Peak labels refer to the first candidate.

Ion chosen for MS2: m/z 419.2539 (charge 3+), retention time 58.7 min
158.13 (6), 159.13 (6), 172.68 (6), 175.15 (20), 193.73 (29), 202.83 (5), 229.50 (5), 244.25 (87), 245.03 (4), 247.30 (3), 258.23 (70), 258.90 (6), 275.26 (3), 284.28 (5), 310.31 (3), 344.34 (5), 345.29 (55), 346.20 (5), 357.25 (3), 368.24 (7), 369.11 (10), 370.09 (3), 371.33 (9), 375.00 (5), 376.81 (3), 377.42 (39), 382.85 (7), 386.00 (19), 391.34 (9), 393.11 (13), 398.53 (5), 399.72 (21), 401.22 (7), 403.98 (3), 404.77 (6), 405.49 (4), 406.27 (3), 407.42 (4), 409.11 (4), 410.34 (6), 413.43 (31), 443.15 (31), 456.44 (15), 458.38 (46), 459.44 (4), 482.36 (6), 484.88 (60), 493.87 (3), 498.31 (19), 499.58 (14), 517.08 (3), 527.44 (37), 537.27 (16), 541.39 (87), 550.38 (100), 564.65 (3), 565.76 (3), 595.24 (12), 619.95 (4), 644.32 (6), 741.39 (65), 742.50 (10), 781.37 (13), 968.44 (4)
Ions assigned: 175.15 y1, 345.29 y3, 458.38 y4, 644.32 y5, 741.39 y6, 371.33 y6^2, 193.73 b1^2, 258.23 b2^2, 399.72 b4^2, 456.44 b5^2, 484.88 b6^2, 541.39 b7^2, 158.13 y1-17, 498.31 b2-17, 413.43 prec-18^3, 459.44 y4 iso1, 742.50 y6 iso1
Best candidate: (tmt)-REPWIGLR
Estimated confidence: 99%
Mods: a TMT 6/10/11-plex tag on the N-terminus
Calculated mass: 1254.7400 Da
Error: -0.1 ppm
Intensity explained: 50%
Cleavages seen: 7 of 7
Species: Mus musculus
Residues the ladder does not order: none

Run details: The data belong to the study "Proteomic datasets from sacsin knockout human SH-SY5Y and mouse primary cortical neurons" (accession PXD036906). The sample material stems from Mus musculus. Protein cleavage by trypsin. The fragmentation method was CID. Low-resolution MS/MS; allow 0.5 m/z on fragment masses.